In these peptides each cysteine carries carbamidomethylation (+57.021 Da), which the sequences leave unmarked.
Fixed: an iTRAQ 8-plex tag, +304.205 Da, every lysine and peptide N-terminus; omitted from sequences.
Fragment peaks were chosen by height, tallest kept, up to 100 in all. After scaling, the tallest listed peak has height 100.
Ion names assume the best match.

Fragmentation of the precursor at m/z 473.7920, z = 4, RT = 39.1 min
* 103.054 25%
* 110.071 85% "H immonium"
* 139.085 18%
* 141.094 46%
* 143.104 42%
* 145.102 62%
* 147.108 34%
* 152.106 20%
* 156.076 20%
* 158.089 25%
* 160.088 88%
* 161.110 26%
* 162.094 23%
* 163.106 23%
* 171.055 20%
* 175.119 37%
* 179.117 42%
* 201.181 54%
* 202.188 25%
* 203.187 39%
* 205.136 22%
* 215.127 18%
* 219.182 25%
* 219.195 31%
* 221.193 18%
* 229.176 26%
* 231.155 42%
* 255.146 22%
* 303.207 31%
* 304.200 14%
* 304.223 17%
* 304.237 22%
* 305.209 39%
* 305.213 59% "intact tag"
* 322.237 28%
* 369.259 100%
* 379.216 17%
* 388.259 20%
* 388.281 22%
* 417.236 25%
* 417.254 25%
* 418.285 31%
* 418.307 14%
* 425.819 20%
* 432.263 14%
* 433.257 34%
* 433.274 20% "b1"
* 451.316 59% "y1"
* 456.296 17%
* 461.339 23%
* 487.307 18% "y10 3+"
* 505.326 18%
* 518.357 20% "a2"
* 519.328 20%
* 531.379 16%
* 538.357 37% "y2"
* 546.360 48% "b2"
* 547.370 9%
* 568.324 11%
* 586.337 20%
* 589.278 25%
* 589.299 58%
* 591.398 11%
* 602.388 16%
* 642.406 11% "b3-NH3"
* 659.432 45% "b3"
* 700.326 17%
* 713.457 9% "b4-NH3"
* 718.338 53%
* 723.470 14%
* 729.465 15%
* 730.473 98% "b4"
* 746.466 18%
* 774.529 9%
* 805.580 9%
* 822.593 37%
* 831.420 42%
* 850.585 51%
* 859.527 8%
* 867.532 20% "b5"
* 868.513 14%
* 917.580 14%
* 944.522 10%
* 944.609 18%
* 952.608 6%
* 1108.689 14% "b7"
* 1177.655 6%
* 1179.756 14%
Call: QLIAHLQVFSK 0.99
Calculated monoisotopic mass: 1891.1505 Da; Protein match: Small subunit processome component 20 homolog (Utp20, Q5XG71); Species: Mus musculus; Stretches of unproven order: L6-Q7, V8-F9

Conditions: Biological source: Mus musculus. Sample conditions: material: cultured fibroblast cells; time: 24 h treatment; medium: DMEM with 10% fetal bovine serum; mixed in run: normal NIH-3T3 and Ras-transformed NIH-3T3 cells treated with vehicle (DMSO), geldanamycin, PU-H71 or pochoxime A. Peptides were produced with trypsin as the protease. Spectrometer: TripleTOF 5600.